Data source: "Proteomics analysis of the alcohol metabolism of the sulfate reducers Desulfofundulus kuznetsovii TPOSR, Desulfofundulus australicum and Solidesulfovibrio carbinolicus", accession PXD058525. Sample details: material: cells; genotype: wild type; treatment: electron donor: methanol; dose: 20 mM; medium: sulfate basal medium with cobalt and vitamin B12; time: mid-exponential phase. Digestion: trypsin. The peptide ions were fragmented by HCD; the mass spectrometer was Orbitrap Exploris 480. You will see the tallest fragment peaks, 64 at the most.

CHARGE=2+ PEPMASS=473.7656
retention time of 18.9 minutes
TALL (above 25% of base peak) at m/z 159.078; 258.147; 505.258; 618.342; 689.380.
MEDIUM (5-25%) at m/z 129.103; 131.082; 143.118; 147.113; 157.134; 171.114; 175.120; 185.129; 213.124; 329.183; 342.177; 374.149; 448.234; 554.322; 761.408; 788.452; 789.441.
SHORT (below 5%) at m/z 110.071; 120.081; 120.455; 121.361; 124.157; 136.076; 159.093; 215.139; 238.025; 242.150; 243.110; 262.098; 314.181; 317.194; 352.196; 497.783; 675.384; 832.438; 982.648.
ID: SAVALGMAAR [secure, 99%]
Error: +10.6 ppm
Intensity explained: 79%
Bond coverage: 7 of 9
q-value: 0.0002
Marked peaks: 175.12 = y1 | 317.19 = y3 | 448.23 = y4 | 505.26 = y5 | 618.34 = y6 | 689.38 = y7 | 788.45 = y8 | 159.08 = b2 | 258.15 = b3 | 329.18 = b4 | 131.08 = a2 | 143.12 = internal AV-CO | 157.13 = internal AL-CO | 171.11 = internal AV | 185.13 = internal AL | 242.15 = internal AVA